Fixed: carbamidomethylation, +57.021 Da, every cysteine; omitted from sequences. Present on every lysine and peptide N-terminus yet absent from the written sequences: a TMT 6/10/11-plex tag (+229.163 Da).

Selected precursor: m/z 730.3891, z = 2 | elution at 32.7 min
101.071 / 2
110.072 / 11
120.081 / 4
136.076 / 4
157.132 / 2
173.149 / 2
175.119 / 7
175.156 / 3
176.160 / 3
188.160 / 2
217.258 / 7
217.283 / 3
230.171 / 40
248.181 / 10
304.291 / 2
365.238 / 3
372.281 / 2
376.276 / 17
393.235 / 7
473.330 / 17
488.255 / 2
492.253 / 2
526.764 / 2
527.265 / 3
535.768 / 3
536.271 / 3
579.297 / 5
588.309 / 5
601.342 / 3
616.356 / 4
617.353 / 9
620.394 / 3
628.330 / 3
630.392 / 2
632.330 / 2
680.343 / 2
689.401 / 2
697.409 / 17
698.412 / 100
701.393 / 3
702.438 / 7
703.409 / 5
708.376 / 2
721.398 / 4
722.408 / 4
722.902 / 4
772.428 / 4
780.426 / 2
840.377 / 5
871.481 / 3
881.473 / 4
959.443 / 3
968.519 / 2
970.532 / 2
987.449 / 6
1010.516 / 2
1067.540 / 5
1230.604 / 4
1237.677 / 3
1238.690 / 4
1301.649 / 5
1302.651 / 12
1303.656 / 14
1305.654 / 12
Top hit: YGETCFPK (0.99)
Modified residues: only the fixed ones
Calculated monoisotopic mass: 1458.7583 Da
Intensity explained: 29%
Cleavages seen: 7 of 7
Measured neutral mass: 1458.764 Da
Matched peaks: y1 at 376.276, y2 at 473.330, y3 at 620.394, y4 at 780.426, y5 at 881.473, y6 at 1010.516, y7 at 1067.540, b1 at 393.235, b3 at 579.297, b4 at 680.343, b5 at 840.377, b6 at 987.449, a1 at 365.238, a6 at 959.443, F immonium at 120.081, Y immonium at 136.076, cleaved tag at 230.171

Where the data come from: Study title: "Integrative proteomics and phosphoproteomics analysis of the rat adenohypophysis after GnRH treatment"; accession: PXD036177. The sample was sourced from Rattus norvegicus. Sample details: material: adenohypophysis; multiplexed conditions: negative control and GnRH (gonadorelin) treated. Peptides were generated by digestion with trypsin. Mass spectrometer: Q Exactive HF. Fragmentation method: HCD.